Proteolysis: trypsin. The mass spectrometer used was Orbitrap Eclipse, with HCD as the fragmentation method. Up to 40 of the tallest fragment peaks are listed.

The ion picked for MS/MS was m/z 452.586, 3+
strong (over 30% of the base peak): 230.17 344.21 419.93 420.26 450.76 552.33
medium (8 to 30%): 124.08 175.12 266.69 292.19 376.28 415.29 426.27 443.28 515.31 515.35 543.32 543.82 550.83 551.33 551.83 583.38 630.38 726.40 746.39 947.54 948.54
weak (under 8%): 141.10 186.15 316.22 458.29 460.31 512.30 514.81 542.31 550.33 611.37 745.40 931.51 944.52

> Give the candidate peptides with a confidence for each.
1. [+229.1629]-NVS[+79.9663]VDRK[+229.1629] 0.99

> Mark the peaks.
376.28: y1+ | 266.69: y2++ | 344.21: b1+ | 443.28: b2+ | 515.35: y2-NH3+ | 630.38: y3-NH3+ | 512.30: b3-H3PO4+ | 611.37: b4-H3PO4+ | 726.40: b5-H3PO4+ | 316.22: a1+ | 415.29: a2+ | 419.93: p-H3PO4+++ | 230.17: intact tag

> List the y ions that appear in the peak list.
y1 and y2.

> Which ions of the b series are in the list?
b1 and b2.

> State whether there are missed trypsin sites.
1, on the C-terminal side of R6.